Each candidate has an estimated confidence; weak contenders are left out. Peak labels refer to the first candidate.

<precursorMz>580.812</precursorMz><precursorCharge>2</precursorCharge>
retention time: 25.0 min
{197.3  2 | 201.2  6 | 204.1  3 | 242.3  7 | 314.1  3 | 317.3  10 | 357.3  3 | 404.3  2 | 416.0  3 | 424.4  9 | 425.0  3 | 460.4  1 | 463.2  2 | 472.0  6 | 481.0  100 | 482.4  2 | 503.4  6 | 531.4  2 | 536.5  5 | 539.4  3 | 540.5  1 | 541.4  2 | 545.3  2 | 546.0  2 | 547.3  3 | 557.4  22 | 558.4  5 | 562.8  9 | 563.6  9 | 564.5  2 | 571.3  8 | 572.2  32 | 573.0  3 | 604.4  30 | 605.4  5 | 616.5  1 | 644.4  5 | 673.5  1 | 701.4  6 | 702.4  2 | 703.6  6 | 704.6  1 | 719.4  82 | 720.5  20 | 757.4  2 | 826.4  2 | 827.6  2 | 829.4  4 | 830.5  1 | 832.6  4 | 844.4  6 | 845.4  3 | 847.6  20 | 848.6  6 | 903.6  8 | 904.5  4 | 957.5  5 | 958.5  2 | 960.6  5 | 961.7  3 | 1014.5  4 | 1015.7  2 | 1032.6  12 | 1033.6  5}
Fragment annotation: none made
Top candidate: no peptide assigned
Observed mass: 1159.609 Da

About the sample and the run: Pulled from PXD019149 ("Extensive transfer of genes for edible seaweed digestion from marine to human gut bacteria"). Taxon: Bacteroides thetaiotaomicron. Bacteroides thetaiotaomicron strain 3731 was grown on seaweed-derived carrageenan or galactose as the sole carbon source, in triplicate. Soluble, secreted and membrane proteomes were enriched and analysed by LC-MS/MS to find proteins used in seaweed polysaccharide degradation. Recorded for this sample: strain: 3731. The protein sample was treated with trypsin for digestion. Instrument: LTQ Orbitrap Classic, CID. Low-resolution MS/MS; allow 0.5 m/z on fragment masses.